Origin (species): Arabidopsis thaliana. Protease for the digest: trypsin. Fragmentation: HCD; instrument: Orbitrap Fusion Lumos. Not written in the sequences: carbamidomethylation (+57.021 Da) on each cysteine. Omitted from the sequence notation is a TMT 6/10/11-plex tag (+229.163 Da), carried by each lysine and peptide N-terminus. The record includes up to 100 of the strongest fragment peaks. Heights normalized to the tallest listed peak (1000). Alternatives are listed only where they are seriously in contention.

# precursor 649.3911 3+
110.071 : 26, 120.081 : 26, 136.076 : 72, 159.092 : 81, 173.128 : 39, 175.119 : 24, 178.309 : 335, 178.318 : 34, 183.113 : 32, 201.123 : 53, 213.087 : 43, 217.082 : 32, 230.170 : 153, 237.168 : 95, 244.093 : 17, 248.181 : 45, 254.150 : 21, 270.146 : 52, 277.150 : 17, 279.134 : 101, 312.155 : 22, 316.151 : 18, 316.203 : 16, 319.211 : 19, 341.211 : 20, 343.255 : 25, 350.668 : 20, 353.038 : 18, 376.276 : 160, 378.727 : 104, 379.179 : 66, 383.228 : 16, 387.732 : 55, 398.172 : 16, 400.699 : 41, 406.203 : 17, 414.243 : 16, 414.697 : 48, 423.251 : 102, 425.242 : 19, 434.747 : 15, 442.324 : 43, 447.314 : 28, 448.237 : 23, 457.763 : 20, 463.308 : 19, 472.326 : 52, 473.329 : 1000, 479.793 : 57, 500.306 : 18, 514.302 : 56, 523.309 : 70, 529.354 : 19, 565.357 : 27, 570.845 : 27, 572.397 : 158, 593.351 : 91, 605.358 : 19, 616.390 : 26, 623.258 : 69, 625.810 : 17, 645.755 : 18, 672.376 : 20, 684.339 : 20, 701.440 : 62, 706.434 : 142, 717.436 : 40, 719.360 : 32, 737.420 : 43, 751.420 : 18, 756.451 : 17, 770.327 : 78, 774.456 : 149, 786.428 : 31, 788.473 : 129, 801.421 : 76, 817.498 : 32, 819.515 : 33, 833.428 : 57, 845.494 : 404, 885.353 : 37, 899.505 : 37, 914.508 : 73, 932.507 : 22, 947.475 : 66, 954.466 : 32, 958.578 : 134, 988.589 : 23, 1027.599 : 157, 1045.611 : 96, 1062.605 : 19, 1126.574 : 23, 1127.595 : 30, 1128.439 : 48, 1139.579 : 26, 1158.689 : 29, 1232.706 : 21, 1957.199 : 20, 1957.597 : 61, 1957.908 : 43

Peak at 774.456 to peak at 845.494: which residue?
A difference of 71.038 is observed; it matches alanine (A), residue mass 71.037.

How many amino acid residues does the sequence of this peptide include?
Residues: 15.

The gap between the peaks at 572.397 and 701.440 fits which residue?
The gap amounts to 129.043; the matching residue is glutamate (E) at residue mass 129.043.

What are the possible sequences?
{"IVSSTGALSLSEVPK": "99%"}

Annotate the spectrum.
173.128 → int. LS-CO
183.113 → int. LS-H2O
201.123 → int. LS
217.082 → int. SE
230.170 → cleaved tag
237.168 → y2²⁺
316.151 → int. SEV
343.255 → b1
376.276 → y1
442.324 → b2
473.329 → y2
529.354 → b3
572.397 → y3
616.390 → b4
701.440 → y4
717.436 → b5
756.451 → b6-H2O
774.456 → b6
788.473 → y5
817.498 → a7
845.494 → b7
958.578 → b8
988.589 → y7
1027.599 → b9-H2O
1045.611 → b9
1158.689 → b10

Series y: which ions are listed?
y1, y2, y3, y4, y5 and y7.